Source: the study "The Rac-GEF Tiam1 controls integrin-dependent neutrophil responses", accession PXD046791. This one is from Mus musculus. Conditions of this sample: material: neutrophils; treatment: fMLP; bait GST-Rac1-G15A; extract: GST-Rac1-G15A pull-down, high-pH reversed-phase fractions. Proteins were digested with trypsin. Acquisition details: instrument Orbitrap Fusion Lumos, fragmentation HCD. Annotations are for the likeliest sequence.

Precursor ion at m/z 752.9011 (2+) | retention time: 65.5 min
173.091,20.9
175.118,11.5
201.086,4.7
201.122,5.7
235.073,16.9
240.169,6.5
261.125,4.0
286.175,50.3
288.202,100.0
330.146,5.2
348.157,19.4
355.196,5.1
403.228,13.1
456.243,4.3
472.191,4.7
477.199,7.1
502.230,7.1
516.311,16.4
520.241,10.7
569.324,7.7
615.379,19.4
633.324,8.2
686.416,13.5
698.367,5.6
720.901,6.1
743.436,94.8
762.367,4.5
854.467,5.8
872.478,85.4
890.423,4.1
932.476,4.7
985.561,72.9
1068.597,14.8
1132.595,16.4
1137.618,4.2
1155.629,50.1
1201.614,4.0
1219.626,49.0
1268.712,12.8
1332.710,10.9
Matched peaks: {"175.12": "y1 +R", "288.20": "y2 +L", "403.23": "y3 +D", "516.31": "y4 +L", "615.38": "y5 +V", "502.23": "b4", "890.42": "b8", "985.56": "y9-H2O"}
Assignment: [Acetyl]-QLMSTSSLVLDLR (50%)